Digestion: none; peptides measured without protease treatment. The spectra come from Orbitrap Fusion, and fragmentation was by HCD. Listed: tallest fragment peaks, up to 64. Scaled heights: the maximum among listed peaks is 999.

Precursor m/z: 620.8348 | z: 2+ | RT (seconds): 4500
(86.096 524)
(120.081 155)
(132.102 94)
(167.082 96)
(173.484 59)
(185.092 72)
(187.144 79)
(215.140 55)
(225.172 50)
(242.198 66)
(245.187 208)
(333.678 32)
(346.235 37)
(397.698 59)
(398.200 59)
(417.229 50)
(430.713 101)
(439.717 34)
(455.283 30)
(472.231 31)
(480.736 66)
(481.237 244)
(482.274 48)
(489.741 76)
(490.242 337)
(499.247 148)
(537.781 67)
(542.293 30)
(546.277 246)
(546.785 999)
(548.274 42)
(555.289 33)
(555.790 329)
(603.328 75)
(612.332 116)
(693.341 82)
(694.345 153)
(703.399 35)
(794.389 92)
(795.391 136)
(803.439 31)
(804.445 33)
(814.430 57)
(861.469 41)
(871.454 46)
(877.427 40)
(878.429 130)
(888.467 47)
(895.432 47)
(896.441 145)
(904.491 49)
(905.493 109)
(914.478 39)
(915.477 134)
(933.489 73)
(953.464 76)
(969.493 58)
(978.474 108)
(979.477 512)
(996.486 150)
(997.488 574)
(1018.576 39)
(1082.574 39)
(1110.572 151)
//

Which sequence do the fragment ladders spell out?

Taking the precursor at m/z 620.8348 with its charge of 2+, we get a neutral mass of 1239.655 Da.

y series (read from the C-terminus; start 19.018, water plus a proton):
y1 132.102: +113.084 = L/I
y2 245.187: +113.085 = L/I
y3 346.235: +101.048 = T
Beyond the last y ion, up to the whole peptide (MH+): 894.43 = a gap (residues unknown)

b ions, from the N-terminus, starting at a proton (1.007):
b? 417.229: +416.222 = a gap (residues unknown)
b? 546.277: +129.048 = E
b? 693.341: +147.064 = F
b? 794.389: +101.048 = T
b? 895.432: +101.043 = T
b? 996.486: +101.054 = T
Step from the last b ion to MH+ less water: 226.17 = perhaps L/I + L/I

Sequence with mass gaps: <gap 416.222>EFTTTLL. L stands for leucine or isoleucine, which have the same mass.

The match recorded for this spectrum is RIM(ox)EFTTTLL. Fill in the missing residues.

416.222: RIM(ox), 416.221 by calculation
Whole peptide: calculated 1239.653 Da, measured 1239.655.

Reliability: 0.99
Fragment matches:
y1: 132.102
y2: 245.187
y3: 346.235
b3: 417.229
b4: 546.277
b5: 693.341
b6: 794.389
b6(2+): 397.698
b7: 895.432
b8: 996.486
b9(2+): 555.289
y8-18: 953.464
b4-64: 482.274
b7-18: 877.427
b8-18: 978.474
b8-18(2+): 489.741
a2: 242.198
L/I immonium: 86.096
F immonium: 120.081
b6(2+) M+1: 398.200